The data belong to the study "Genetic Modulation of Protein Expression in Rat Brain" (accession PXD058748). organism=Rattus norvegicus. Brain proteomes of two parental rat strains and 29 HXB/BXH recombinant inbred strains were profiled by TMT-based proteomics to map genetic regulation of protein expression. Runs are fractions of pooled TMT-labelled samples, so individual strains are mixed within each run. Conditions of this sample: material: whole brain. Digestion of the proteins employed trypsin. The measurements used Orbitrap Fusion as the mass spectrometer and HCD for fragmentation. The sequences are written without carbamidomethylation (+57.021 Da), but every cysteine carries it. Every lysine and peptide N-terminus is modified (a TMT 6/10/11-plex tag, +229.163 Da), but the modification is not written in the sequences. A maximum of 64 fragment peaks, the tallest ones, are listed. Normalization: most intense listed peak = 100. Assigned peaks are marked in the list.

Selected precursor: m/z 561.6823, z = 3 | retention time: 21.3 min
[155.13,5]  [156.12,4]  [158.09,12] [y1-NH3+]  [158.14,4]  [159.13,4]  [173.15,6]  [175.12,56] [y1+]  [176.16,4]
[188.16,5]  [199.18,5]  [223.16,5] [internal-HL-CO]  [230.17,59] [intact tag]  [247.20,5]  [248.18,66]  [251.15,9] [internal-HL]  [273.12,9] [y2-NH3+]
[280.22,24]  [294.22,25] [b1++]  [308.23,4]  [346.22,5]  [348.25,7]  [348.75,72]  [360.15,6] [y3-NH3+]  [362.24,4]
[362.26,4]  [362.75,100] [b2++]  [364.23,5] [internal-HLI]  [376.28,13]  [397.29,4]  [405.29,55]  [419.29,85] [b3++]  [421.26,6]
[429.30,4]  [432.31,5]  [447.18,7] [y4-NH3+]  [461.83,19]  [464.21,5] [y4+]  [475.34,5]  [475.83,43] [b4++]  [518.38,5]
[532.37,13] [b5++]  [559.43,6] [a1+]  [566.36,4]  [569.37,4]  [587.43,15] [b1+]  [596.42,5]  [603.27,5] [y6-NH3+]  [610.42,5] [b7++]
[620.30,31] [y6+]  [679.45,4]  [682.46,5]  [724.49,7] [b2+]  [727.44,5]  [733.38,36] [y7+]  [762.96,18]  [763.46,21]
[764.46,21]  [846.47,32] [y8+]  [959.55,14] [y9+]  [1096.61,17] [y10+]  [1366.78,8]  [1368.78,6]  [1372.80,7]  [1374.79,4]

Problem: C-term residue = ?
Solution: Arginine, symbol R.

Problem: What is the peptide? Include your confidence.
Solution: KHLIIGVSSDR
Posterior probability: 99%

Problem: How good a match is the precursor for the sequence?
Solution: Theoretical m/z 561.6821; mass error +0.3 ppm.